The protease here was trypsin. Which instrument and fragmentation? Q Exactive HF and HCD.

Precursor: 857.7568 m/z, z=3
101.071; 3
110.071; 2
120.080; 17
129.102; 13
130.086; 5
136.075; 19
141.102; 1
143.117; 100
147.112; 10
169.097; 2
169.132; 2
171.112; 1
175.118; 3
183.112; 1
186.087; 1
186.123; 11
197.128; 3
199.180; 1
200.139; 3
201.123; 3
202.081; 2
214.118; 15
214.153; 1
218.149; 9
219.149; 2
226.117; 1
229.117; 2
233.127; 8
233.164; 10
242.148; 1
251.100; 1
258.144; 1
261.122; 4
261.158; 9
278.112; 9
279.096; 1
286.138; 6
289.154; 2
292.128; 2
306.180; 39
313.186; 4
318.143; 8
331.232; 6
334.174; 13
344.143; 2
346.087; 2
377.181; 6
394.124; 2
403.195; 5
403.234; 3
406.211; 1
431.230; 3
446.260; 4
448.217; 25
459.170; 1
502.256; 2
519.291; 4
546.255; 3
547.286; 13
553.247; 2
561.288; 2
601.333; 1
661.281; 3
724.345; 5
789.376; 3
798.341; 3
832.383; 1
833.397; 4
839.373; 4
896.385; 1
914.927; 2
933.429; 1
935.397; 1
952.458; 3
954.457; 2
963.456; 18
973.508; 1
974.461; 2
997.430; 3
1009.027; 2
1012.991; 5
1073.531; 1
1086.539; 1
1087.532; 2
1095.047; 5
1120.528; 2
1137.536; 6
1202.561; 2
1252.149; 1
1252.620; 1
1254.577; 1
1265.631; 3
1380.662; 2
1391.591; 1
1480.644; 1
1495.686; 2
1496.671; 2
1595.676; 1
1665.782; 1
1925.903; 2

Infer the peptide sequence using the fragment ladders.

The uncharged mass of the precursor at m/z 857.7568 (3+) is 2570.249 Da.

Starting from water plus a proton (19.018), the y series reads from the C-terminus:
y1 147.112: +128.094 = K
y2 218.149: +71.037 = A
y3 331.232: +113.083 = L/I
y4 446.260: +115.028 = D
y5 561.288: +115.028 = D
y6 724.345: +163.057 = Y
y7 839.373: +115.028 = D
y8 952.458: +113.085 = L/I
y10 1137.536: +185.078 = a gap that fits A + N, or G + Q (order open)
y11 1265.631: +128.095 = K
y12 1380.662: +115.031 = D
y13 1495.686: +115.024 = D
y15 1665.782: +170.096 = a gap that fits A + V, or G + L/I (order open)
y17 1925.903: +260.121 = a gap that fits L/I + M(+15.99), or P + Y (order open)
Last y -> MH+ (whole peptide): 645.35 = a gap that this step does not resolve

b ladder as read from the N-terminus, with a proton (1.007) as the base:
b1 171.112: +170.105 = L/I with the terminal +57.02
b2 334.174: +163.062 = Y
b3 448.217: +114.043 = N
b4 547.286: +99.069 = V

The complement of y 1925.903 lies 99.07 from b 547.286: V

Partial sequence: (+57.02)-LYNVV(260.121 Da)(170.096 Da)DDK(185.078 Da)LDYDDLAK. Mass does not tell L from I, so L stands for either.

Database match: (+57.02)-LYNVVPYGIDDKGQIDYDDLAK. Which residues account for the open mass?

- PY: calculated 260.116, observed 260.121
- GI: calculated 170.106, observed 170.096
- GQ: calculated 185.080, observed 185.078
Calculated mass 2570.254 Da; observed 2570.249 Da.

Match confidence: very likely, 90%
Ion assignments:
mz,ion
101.071,Imm-Q
129.102,y1-H2O+
130.086,y1-NH3+
136.075,Imm-Y
143.117,a1+
147.112,y1+
169.132,internal VP-CO
171.112,b1+
186.087,internal GQ
186.123,internal KG
197.128,internal VP
200.139,y2-H2O+
201.123,y2-NH3+
214.118,internal NV
214.153,internal QI-CO
218.149,y2+
229.117,internal ID
233.127,internal PY-CO
242.148,internal QI
251.100,internal DY-CO
261.122,internal PY
278.112,internal YN
279.096,internal DY
286.138,internal GID
306.180,a2+
313.186,internal NVV
318.143,internal PYG
331.232,y3+
334.174,b2+
344.143,internal IDD
377.181,internal YNV
394.124,internal DYD
446.260,y4+
448.217,b3+
519.291,a4+
546.255,internal PYGID
547.286,b4+
561.288,y5+
661.281,internal PYGIDD
724.345,y6+
833.397,y15++
839.373,y7+
914.927,y16++
952.458,y8+
954.457,y17-H2O++
963.456,y17++
1012.991,y18++
1137.536,y10+
1265.631,y11+
1380.662,y12+
1495.686,y13+
1665.782,y15+
1925.903,y17+